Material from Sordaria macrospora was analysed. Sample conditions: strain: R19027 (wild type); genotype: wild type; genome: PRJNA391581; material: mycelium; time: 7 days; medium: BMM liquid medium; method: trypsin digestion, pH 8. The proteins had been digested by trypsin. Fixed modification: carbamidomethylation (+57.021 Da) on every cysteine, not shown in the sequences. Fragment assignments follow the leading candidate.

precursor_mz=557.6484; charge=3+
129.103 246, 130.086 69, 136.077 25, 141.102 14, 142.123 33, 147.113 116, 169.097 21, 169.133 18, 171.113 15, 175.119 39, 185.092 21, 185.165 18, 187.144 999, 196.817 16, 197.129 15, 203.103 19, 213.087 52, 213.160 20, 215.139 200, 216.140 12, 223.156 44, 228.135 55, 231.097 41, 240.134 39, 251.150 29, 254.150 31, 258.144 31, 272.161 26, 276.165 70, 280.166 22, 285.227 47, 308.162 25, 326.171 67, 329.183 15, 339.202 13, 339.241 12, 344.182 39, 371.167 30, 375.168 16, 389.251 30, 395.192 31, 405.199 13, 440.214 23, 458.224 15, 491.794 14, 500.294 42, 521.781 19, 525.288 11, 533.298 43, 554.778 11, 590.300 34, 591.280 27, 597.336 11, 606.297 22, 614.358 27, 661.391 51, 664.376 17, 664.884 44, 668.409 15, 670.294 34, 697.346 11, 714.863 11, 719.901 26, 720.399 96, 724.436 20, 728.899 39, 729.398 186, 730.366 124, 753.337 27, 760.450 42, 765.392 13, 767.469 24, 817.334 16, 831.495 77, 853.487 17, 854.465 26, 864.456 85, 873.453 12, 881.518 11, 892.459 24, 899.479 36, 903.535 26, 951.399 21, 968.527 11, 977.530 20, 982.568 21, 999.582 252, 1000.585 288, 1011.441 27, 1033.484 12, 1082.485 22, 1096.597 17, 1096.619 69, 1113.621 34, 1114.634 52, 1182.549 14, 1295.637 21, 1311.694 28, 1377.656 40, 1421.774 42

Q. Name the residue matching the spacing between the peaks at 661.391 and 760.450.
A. The gap equals 99.059 and corresponds to valine (V), which has a residue mass of 99.068.

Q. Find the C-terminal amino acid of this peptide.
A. That is lysine (K).

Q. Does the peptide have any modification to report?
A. No reportable modification.

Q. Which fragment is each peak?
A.
mz,ion
129.103,y1-18
130.086,y1-17
141.102,internal PA-28
147.113,y1
169.097,internal PA
171.113,internal AV
187.144,a2
197.129,b2-18
203.103,y3(2+)
213.087,internal ET-18
215.139,b2
228.135,internal LN
231.097,internal ET
240.134,internal PAA
258.144,y2-18
326.171,b3-18
329.183,internal TLN
339.202,internal PAAV
344.182,b3
405.199,y3
458.224,internal ETLN
500.294,y9(2+)
533.298,y4
661.391,y5
664.376,y12(2+)
719.901,y13-18(2+)
720.399,y13-17(2+)
728.899,y13(2+)
760.450,y6
831.495,y7
982.568,y9-17
999.582,y9
1000.585,y9 isotope
1096.597,y10-17
1113.621,y10

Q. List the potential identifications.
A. TIETLNPAAVKKEEK (prob. 0.99)

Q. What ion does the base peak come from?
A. m/z 187.144 is assigned as a2, that is, the first 2 residues (TI), charge 1+, minus CO.

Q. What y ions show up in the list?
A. y1, y3, y4, y5, y6, y7, y9, y10, y12 and y13.